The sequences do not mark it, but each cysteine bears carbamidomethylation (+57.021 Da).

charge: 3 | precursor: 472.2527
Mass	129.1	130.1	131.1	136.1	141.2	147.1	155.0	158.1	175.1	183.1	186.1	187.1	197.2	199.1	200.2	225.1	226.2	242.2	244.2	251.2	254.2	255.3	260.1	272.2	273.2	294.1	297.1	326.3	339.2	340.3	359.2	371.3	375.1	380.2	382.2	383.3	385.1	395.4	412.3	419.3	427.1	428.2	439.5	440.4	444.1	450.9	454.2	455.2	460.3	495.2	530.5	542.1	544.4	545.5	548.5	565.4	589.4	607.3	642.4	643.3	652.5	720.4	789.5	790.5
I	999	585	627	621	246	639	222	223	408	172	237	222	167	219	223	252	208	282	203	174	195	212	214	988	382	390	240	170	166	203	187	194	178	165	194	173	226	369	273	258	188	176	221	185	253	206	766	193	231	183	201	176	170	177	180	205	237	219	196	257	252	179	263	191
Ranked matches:
* LQNAAQHSGTLFK 99%
Modifications: none
Calculated monoisotopic mass: 1413.7365 Da
Bonds covered: 8 of 12
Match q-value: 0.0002
From protein: Ras association (RalGDS/AF-6) and pleckstrin homology domains 1 (Raph1, F2Z3U3)
Species: Mus musculus
Measured neutral mass: 1413.736 Da
Residues whose order the peaks leave open: L1-Q2, A4-Q6, T10-L11
Identified fragments:
147.1  y1 +K
294.1  y2 +F
565.4  y5 +GTL
652.5  y6 +S
789.5  y7 +H
395.4  y7++
530.5  y10++ +AAQ
242.2  b2 +LQ
382.2  b7++
454.2  b9++ +SG
129.1  y1-H2O
225.1  b2-NH3
339.2  b3-NH3

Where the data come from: The sample was obtained from Mus musculus. Peptides were generated by digestion with trypsin. Fragment tolerance: 0.5 m/z.